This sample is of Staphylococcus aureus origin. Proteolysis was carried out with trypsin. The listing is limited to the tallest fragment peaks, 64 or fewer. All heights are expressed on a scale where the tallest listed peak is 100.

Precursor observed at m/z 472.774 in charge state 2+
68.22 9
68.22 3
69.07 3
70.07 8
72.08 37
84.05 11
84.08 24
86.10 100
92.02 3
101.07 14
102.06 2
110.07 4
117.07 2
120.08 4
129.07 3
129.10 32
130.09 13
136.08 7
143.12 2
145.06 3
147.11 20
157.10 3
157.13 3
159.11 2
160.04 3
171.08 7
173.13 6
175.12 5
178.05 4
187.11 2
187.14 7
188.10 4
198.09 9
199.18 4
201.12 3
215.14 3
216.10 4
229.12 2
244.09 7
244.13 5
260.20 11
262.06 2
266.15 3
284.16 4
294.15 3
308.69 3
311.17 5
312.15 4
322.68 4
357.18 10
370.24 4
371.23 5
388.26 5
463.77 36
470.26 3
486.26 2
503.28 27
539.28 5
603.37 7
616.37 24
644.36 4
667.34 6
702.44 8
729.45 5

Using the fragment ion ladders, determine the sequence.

Given a precursor m/z of 472.774 and a charge of 2+, the neutral mass equals 943.533 Da.

From the C-terminus, the y series, with water plus one proton (19.018) as its origin:
y1 147.11: +128.09 = K
y2 260.20: +113.09 = L/I
y3 388.26: +128.06 = Q
y4 503.28: +115.02 = D
y5 616.37: +113.09 = L/I
y6 729.45: +113.08 = L/I
Interval from the last y ion to the full peptide (MH+): 215.09 = maybe N + T, or Q + S; order not shown

What the steps support is [215.09]LLDQLK; they leave the rest open. Leu and Ile weigh the same, so both are written L.

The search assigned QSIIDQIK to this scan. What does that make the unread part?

215.09: QS, 215.091 by calculation
Peptide mass: 943.534 Da (calculated).

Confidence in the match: very high
Peak identities: 86.10 (immonium L/I); 463.77 (p-H2O^2+); 129.10 (y1-H2O); 503.28 (y4); 84.08 (immonium K-NH3); 616.37 (y5); 147.11 (y1); 101.07 (a1); 130.09 (y1-NH3); 84.05 (immonium Q-NH3); 260.20 (y2); 357.18 (int. IDQ); 198.09 (b2-H2O); 244.09 (int. DQ); 173.13 (int. SI-CO); 667.34 (b6-H2O); 388.26 (y3); 311.17 (b3-H2O); 729.45 (y6); 371.23 (y3-NH3); 539.28 (b5-H2O); 216.10 (b2); 312.15 (b3-NH3); 188.10 (a2); 370.24 (y3-H2O); 470.26 (int. IIDQ); 308.69 (y5^2+); 201.12 (int. SI); 229.12 (int. ID); 486.26 (y4-NH3)